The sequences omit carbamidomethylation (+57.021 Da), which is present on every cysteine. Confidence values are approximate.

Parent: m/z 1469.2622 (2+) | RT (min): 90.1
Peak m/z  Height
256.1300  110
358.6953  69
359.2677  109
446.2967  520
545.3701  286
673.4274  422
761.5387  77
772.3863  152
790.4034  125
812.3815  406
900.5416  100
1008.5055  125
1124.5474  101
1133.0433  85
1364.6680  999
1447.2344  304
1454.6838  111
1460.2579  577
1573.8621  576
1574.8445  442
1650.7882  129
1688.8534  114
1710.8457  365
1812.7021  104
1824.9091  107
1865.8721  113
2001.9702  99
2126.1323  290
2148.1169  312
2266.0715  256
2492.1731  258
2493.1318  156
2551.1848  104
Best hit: ATTITSGGTPVQIDNTAGSATANLGAVSLVK, carrying a sodium ion in place of a proton (+21.982 Da) at an undetermined site [low, 40%]; or none of these [low, 60%]
Ions assigned: b14 at 1364.67; prec-H2O++ at 1460.26; y17 at 1573.86; y4 at 446.30; y7 at 673.43; y18 at 1710.85; y22 at 2148.12; y5 at 545.37; b9-H2O at 772.39; b17 at 1650.79; b9 at 790.40; b20 at 1865.87; b3-H2O at 256.13; y3 at 359.27; y9 at 900.54

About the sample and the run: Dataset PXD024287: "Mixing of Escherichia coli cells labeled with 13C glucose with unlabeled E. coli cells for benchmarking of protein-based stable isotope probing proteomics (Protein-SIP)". Species of origin: Escherichia coli. Benchmark for protein-based stable isotope probing (Protein-SIP) algorithms. Escherichia coli was grown to near-complete labeling on M9 glucose in which 1% or 10% of the glucose was single-carbon (13C2) or fully labeled (13C1-6) 13C glucose, in triplicate cultures. Labeled cells were then mixed with unlabeled cells at fixed ratios (50% to 99% unlabeled) to test quantification of partial labeling. Sample conditions: strain: K-12; material: cell pellet; medium: M9 minimal medium with glucose. The digestion used trypsin. Instrument used: Q Exactive Plus. Fragmentation used: HCD.